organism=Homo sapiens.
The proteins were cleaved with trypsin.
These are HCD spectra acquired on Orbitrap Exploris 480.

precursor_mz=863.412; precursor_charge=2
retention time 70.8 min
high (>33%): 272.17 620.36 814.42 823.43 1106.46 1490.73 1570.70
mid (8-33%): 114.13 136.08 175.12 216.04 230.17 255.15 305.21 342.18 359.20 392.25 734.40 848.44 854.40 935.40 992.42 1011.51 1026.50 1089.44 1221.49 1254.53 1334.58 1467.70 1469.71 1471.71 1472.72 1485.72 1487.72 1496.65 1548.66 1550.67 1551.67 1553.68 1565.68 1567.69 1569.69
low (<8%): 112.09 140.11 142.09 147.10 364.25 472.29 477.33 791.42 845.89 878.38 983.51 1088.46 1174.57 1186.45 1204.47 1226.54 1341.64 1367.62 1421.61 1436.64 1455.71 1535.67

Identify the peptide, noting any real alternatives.
(tmtpro)-SLDNGGYY(ph)ISPR
Assignment confidence: high, 98%

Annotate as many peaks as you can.
ion	m/z
y1	175.12
y2	272.17
y3	359.20
y4	472.29
y6	878.38
y7	935.40
y8	992.42
y9	1106.46
y10	1221.49
y11	1334.58
b1	392.25
b3	620.36
b4	734.40
b5	791.42
b6	848.44
b7	1011.51
b8	1254.53
b9	1367.62
y2-NH3	255.15
y3-NH3	342.18
y9-H2O	1088.46
y9-NH3	1089.44
y10-NH3	1204.47
b10-H2O	1436.64
a1	364.25
a2	477.33
a7	983.51
a8	1226.54
p-H3PO4++	814.42
p-H2O++	854.40
imm. R-NH3	112.09
imm. Y	136.08
imm. Y(ph)	216.04
whole tag	305.21

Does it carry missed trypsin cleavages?
Zero.

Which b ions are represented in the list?
b1, b3, b4, b5, b6, b7, b8 and b9.